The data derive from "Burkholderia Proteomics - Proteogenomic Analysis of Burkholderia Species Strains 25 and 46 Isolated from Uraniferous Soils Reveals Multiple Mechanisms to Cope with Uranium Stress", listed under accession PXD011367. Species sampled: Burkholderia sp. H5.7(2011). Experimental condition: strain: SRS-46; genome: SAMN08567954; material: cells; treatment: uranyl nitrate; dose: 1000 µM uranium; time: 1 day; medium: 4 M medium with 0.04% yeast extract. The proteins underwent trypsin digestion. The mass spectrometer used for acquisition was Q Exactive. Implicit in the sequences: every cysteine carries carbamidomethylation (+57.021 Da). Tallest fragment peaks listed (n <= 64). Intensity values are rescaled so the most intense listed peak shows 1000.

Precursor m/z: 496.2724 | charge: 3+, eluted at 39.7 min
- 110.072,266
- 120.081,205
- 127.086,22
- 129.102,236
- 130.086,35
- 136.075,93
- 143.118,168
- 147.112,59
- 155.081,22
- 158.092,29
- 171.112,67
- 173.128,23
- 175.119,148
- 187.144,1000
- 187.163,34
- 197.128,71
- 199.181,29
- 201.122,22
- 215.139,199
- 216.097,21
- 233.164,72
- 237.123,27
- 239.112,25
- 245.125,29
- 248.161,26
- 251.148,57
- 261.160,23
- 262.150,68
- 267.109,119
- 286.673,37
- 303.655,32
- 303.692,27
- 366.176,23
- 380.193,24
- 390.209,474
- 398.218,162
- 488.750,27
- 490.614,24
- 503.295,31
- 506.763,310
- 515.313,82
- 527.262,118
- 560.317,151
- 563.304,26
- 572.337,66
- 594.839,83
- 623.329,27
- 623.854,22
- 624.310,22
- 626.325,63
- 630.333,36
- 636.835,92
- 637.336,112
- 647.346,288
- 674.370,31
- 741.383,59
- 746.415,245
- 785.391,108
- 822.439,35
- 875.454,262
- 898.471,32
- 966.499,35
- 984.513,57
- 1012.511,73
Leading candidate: TLFLHEVSGIGASR
Assignment confidence: 0.99
Mods: none | Calculated monoisotopic mass: 1485.7940 Da | Intensity explained: 79% | Bond coverage: 11 of 13 | Source protein: Probable cytosol aminopeptidase (pepA, A0ABN5CRH2) | Residues: 67-80 | Measured neutral mass: 1485.795 Da
Peak labels: {"110.072": "imm(H)", "120.081": "imm(F)", "143.118": "int GI-CO", "158.092": "y1-NH3", "171.112": "int GI", "175.119": "y1", "187.144": "a2", "197.128": "b2-H2O", "215.139": "b2", "216.097": "int GAS", "233.164": "int LF-CO", "239.112": "int HE-CO", "245.125": "y2-NH3", "251.148": "int LH", "261.160": "int LF", "262.150": "y2", "267.109": "int HE", "366.176": "int HEV", "380.193": "int LHE", "390.209": "y4", "398.218": "int FLH", "503.295": "y5", "506.763": "y10^2", "527.262": "int FLHE", "560.317": "y6", "563.304": "y11^2", "636.835": "y12^2", "637.336": "y12^2+i", "647.346": "y7", "741.383": "b6", "746.415": "y8", "822.439": "b7-H2O", "875.454": "y9", "966.499": "b9-H2O", "984.513": "b9", "1012.511": "y10"}